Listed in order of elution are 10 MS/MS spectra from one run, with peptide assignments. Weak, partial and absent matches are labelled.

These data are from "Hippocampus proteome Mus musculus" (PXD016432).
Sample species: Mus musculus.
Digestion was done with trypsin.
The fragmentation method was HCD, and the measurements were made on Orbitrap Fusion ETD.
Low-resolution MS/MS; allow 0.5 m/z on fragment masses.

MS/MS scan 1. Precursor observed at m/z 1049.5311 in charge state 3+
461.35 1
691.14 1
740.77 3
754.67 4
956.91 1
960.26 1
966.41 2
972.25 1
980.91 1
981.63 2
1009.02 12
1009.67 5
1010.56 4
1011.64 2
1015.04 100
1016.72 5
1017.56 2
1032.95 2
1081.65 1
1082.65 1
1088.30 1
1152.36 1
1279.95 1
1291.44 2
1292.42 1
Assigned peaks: none
Proposed peptide: none found
Precursor neutral mass: 3145.571 Da

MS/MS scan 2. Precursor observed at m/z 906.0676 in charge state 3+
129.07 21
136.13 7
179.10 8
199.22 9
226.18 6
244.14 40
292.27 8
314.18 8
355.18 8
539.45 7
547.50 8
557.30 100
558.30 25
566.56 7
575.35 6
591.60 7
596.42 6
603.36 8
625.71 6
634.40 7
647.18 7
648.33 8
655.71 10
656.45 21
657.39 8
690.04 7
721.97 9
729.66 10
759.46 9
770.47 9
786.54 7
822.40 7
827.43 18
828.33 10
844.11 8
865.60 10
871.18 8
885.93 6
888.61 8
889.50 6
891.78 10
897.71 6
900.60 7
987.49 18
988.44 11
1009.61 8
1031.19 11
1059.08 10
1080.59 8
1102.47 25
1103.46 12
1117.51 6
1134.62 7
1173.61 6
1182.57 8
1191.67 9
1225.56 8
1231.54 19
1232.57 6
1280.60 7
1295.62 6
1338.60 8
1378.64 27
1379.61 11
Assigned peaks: y2 +PK = 244.14, y5 +PSE = 557.30, y6 +V = 656.45, y7 +N = 770.47, y8 +G = 827.43, y9 +C[Carbamidomethyl] = 987.49, y10 +D = 1102.47, y11 +E = 1231.54, y12 +F = 1378.64, y12^2 = 690.04, y21^2 = 1191.67, b10 = 1225.56, b11 +I = 1338.60, b14^2 +FED = 865.60, b17^2 +C[Carbamidomethyl]GN = 1031.19, b18^2 +V = 1080.59, y1-H2O = 129.07, y2-H2O = 226.18, y3-H2O = 355.18, y21-H2O^2 = 1182.57, a1 = 179.10, imm. Y = 136.13, y5+i = 558.30, y6+i = 657.39, y8+i = 828.33, y9+i = 988.44, y10+i = 1103.46, y11+i = 1232.57, y12+i = 1379.61
Proposed peptide: [Carbamyl]-YKDSAQKDDMIFEDC[Carbamidomethyl]GNVPSEPK
Reliability: 0.25
Precursor neutral mass: 2715.181 Da

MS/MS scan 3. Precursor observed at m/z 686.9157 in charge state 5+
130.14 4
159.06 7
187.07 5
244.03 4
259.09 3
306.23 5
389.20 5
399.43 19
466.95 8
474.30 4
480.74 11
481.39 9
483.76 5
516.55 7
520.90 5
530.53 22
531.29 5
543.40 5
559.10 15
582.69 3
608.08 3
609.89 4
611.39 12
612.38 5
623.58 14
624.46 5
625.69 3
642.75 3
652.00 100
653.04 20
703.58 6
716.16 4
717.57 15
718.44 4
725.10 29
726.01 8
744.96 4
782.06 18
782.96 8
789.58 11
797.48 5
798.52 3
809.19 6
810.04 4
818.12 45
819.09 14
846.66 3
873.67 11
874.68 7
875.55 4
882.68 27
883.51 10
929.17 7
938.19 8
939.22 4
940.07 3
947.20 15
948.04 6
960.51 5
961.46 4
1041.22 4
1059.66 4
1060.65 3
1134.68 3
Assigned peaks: none
Proposed peptide: unidentified
Precursor neutral mass: 3429.542 Da

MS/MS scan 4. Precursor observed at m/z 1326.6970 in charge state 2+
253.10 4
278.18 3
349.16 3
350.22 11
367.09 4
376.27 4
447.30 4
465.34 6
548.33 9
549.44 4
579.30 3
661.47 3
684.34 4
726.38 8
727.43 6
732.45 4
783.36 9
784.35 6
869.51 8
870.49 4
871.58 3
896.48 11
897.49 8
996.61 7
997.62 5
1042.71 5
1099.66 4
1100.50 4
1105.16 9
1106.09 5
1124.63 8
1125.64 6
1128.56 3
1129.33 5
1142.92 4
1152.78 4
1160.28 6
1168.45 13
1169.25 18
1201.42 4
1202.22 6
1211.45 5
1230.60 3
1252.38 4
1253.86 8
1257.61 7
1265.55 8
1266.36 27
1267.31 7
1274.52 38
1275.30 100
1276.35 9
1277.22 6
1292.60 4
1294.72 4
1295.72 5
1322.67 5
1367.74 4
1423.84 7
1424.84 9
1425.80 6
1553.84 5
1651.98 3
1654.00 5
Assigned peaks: y3 +TQK = 376.27, y5 +TA = 548.33, y6 +I = 661.47, y7 +A = 732.45, y8 +H = 869.51, b3 +VIH = 350.22, b4 +D = 465.34, b5 +N = 579.30, b6 +F = 726.38, b7 +G = 783.36, b8 +I = 896.48, b10 +VE = 1124.63, b12 +GL = 1294.72, y5+i = 549.44, y8+i = 870.49, b8+i = 897.49, b10+i = 1125.64
Proposed peptide: VIHDNFGIVEGLM[Carbamidomethyl]TTVHAITATQK
Reliability: 0.70
Precursor neutral mass: 2651.379 Da

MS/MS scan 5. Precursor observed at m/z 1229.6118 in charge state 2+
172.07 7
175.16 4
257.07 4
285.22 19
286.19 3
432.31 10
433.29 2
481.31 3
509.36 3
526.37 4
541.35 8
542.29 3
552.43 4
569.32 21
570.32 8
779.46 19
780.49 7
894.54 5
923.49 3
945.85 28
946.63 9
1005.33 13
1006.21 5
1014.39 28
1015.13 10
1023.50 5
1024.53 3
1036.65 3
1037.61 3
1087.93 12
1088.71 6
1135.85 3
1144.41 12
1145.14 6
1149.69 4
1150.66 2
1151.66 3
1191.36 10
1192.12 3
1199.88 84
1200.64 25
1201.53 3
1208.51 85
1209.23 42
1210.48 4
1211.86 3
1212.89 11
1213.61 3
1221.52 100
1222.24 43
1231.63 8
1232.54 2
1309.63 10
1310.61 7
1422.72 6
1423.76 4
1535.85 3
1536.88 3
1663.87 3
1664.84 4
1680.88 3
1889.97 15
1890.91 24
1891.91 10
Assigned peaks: y1 +R = 175.16, y7 = 779.46, y8 +D = 894.54, y9 +E = 1023.50, y10 +K = 1151.66, y11 +G = 1208.51, y12 +T = 1309.63, y13 +I = 1422.72, y14 +L = 1535.85, y15 +Q = 1663.87, y17 +PE = 1889.97, y17^2 = 945.85, y18^2 +H = 1014.39, y19^2 +F = 1087.93, y20^2 +L = 1144.41, b1 +[Carbamyl]-Q = 172.07, b2 +L = 285.22, b3 +F = 432.31, b4 +H = 569.32, b7 +PEQ = 923.49, b8 +L = 1036.65, b9 +I = 1149.69, b4-NH3 = 552.43, a2 = 257.07, a4 = 541.35, y18-H2O^2 or y9-H2O = 1005.33, parent-NH3^2 = 1221.52, b3+i = 433.29, b4+i = 570.32, y7+i = 780.49, y9+i = 1024.53, b9+i = 1150.66, y12+i = 1310.61, y13+i = 1423.76, y15+i = 1664.84
Proposed peptide: [Carbamyl]-QLFHPEQLITGKEDAANNYAR
Reliability: 0.85
Theoretical neutral mass: 2457.2037 Da
Error: +2.2 ppm
Cleavages seen: 14 of 20
Precursor neutral mass: 2457.209 Da

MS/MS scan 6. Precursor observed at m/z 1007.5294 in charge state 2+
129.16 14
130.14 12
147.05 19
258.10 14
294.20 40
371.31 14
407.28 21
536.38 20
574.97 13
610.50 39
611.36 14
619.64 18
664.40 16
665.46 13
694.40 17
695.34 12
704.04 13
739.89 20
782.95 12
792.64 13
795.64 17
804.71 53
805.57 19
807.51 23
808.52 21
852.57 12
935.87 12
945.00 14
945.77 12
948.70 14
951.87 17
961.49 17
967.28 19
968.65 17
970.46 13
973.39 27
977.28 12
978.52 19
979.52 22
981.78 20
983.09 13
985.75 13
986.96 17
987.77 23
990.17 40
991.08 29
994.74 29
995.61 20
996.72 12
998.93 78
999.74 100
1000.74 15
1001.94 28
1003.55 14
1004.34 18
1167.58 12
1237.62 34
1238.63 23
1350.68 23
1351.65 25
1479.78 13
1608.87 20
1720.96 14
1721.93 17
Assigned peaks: y1 +K = 147.05, y2 +F = 294.20, y3 +L = 407.28, y4 +E = 536.38, y5 +Q = 664.40, b6 = 694.40, b7 +I = 807.51, b9 +GN = 978.52, b12 +STA = 1237.62, b13 +I = 1350.68, b14^2 +Q = 739.89, b15^2 +E = 804.71, b16 +L = 1720.96, y1-H2O = 129.16, y16-NH3 = 1721.93, b2-H2O = 258.10, b9-NH3 = 961.49, b12-H2O^2 = 610.50, parent-H2O^2 = 998.93, b12+i = 1238.63
Proposed peptide: KM[Oxidation]AVTFIGNSTAIQELFK
Reliability: 0.90
Theoretical neutral mass: 2013.0605 Da
Error: -8.1 ppm
Cleavages seen: 9 of 17
Precursor neutral mass: 2013.044 Da
Termini: one end was not made by the enzyme

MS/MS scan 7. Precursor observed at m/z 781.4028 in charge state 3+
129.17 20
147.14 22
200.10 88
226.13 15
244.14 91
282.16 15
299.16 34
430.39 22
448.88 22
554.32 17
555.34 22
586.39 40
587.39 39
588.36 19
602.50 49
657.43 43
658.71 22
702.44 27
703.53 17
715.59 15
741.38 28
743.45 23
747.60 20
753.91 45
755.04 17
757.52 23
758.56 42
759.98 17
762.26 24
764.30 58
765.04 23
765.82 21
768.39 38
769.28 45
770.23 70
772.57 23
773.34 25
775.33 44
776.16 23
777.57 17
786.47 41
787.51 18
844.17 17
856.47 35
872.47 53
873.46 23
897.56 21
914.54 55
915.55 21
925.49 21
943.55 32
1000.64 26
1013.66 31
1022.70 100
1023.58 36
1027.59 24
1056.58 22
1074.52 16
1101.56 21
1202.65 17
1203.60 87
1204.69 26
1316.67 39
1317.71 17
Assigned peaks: y6 = 702.44, y8 +GL = 872.47, y9 +Q = 1000.64, y10 +T = 1101.56, y11 +T = 1202.65, y20^2 = 1022.70, b2 +[Carbamyl]-GV = 200.10, b3 +V = 299.16, b16^2 = 764.30, parent-H2O^3 = 775.33, y8+i = 873.46
Proposed peptide: [Carbamyl]-GVVPLAGTDGETTTQGLDGLLER
Reliability: 0.35
Precursor neutral mass: 2341.187 Da

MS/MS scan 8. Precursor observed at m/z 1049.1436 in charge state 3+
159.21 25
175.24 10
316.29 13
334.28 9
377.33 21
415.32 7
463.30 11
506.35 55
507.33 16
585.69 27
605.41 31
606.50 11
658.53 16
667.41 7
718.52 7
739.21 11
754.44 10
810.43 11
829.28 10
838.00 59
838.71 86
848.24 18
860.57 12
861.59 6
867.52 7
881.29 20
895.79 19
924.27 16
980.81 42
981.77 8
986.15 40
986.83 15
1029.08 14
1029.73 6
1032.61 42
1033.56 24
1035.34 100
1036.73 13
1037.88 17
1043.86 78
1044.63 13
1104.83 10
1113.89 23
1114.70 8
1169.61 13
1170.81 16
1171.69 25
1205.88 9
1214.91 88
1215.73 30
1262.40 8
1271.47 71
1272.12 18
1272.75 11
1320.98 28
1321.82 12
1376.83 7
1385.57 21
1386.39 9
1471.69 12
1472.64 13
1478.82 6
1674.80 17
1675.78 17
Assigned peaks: y1 +R = 175.24, y5 = 658.53, y7 +SD = 860.57, y9 +GD = 1032.61, y10 +H = 1169.61, y10^2 = 585.69, y13^2 +GSY = 739.21, y15 +PT = 1674.80, y15^2 = 838.00, y16^2 +D = 895.79, y18^2 +GI = 980.81, y20^2 +EH = 1113.89, y22^2 +SD = 1214.91, y22^3 = 810.43, y23^2 +I = 1271.47, y24^2 +V = 1320.98, y25^2 +E = 1385.57, y26^3 +W = 986.15, b2 +[Carbamyl]-FW = 377.33, b3 +E = 506.35, b4 +V = 605.41, b5 +I = 718.52, b12 = 1471.69, y20-H2O^2 = 1104.83, y22-H2O^2 = 1205.88, y23-H2O^2 = 1262.40, imm. W = 159.21, b3+i = 507.33, b4+i = 606.50, y7+i = 861.59, y9+i = 1033.56, b12+i = 1472.64, y15+i = 1675.78
Proposed peptide: [Carbamyl]-FWEVISDEHGIDPTGSYHGDSDLQLER
Reliability: 0.80
Precursor neutral mass: 3144.409 Da

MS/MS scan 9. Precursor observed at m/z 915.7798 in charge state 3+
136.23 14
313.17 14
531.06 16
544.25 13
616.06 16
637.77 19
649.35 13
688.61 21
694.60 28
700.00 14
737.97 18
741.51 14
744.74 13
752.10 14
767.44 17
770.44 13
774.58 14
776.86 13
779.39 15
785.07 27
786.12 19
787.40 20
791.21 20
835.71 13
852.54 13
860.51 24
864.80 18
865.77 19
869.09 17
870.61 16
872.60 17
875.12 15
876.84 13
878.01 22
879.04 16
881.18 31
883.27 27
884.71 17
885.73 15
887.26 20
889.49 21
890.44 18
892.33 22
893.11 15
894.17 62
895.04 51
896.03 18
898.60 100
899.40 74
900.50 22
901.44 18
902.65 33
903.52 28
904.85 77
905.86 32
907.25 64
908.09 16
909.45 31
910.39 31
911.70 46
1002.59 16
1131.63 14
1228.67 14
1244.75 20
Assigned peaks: y9 = 1002.59, y10 +E = 1131.63, y11 +L = 1244.75, y14^2 +PNI = 785.07, y16^2 +FA = 894.17, b5 = 544.25, b13^2 = 637.77, b17^2 = 872.60, b3-H2O = 313.17
Proposed peptide: [Carbamyl]-DATNVGDEGGFAPNILENSEALELVK
Reliability: 0.30
Precursor neutral mass: 2744.318 Da

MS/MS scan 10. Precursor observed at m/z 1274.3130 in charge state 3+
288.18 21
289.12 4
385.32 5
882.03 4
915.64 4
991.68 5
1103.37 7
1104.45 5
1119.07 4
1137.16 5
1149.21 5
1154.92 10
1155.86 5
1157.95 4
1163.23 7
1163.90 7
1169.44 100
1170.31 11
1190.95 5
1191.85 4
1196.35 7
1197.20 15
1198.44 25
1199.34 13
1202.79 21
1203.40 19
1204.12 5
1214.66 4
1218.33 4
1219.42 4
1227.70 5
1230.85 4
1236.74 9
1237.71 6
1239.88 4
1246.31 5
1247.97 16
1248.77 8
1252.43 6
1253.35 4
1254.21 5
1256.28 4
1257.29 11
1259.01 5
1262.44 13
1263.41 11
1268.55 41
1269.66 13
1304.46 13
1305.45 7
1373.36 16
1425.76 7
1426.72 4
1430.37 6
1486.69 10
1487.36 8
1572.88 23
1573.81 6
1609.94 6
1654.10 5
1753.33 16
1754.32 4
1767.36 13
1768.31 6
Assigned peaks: y2 +LR = 288.18, y15^2 = 882.03, y21^2 = 1154.92, y22^2 +S = 1198.44, y23^2 +V = 1247.97, y24^2 +L = 1304.46, y25^2 +H = 1373.36, y26^2 +N = 1430.37, y27^2 +L = 1486.69, y27^3 = 991.68, y29^2 +GD = 1572.88, y30^3 +Y = 1103.37, y31^3 +T = 1137.16, y32^2 +P = 1753.33, y32^3 = 1169.44, y33^3 +T = 1203.40, y34^3 +T = 1236.74, b13 = 1425.76, b33^2 = 1767.36, y33-H2O^3 = 1197.20, parent-H2O^3 = 1268.55, b13+i = 1426.72
Proposed peptide: LTTPTYGDLNHLVSATMSGVTTC[Carbamidomethyl]LRFPGQLN[Deamidated]ADLR
Reliability: 0.40
Not ruled out: LTTPTYGDLNHLVSATMSGVTTC[Carbamidomethyl]LRFPGQ[Deamidated]LNADLR [0.35]; LTTPTYGDLN[Deamidated]HLVSATMSGVTTC[Carbamidomethyl]LRFPGQLNADLR [0.05]
Precursor neutral mass: 3819.917 Da